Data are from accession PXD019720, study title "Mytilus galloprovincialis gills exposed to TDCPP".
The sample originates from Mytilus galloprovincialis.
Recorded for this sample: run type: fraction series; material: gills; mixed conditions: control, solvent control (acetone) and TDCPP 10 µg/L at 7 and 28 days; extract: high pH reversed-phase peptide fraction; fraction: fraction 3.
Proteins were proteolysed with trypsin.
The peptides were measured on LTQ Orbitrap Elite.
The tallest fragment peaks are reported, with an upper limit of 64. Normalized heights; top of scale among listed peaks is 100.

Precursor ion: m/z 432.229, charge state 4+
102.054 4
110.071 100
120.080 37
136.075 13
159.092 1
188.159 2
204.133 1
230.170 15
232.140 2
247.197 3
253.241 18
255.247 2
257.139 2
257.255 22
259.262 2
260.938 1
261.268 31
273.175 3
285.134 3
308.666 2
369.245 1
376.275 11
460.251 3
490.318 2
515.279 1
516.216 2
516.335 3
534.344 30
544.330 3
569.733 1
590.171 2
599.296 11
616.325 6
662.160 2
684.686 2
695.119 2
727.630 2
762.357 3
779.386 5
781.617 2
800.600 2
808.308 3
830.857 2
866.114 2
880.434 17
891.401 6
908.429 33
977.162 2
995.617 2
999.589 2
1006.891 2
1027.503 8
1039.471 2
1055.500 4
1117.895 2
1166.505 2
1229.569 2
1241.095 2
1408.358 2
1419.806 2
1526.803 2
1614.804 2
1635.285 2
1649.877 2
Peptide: (+229.16)-RDDYEFHTGK(+229.16)
Probability correct: 0.99
Formula: C71[13C]8H118N18[15N]2O23 | Theoretical neutral mass: 1724.8888 Da | Stretches of unproven order: R1-D3, T8-G9
Peaks accounted for:
102.054 4 immonium E
110.071 100 immonium H
120.080 37 immonium F
136.075 13 immonium Y
159.092 1 none
188.159 2 none
204.133 1 none
230.170 15 intact tag
232.140 2 none
247.197 3 none
253.241 18 none
255.247 2 none
257.139 2 FH-CO internal
257.255 22 none
259.262 2 none
260.938 1 none
261.268 31 none
273.175 3 none
285.134 3 FH internal
308.666 2 b(3)++
369.245 1 none
376.275 11 y(1)
460.251 3 none
490.318 2 none
515.279 1 none
516.216 2 none
516.335 3 y(3)-H2O
534.344 30 y(3)
544.330 3 none
569.733 1 none
590.171 2 none
599.296 11 b(3)-NH3
616.325 6 b(3)
662.160 2 none
684.686 2 none
695.119 2 none
727.630 2 none
762.357 3 b(4)-NH3
779.386 5 b(4)
781.617 2 none
800.600 2 none
808.308 3 none
830.857 2 none
866.114 2 none
880.434 17 a(5)
891.401 6 b(5)-NH3
908.429 33 b(5)
977.162 2 none
995.617 2 none
999.589 2 none
1006.891 2 none
1027.503 8 a(6)
1039.471 2 none
1055.500 4 b(6)
1117.895 2 none
1166.505 2 none
1229.569 2 none
1241.095 2 none
1408.358 2 none
1419.806 2 none
1526.803 2 none
1614.804 2 none
1635.285 2 none
1649.877 2 none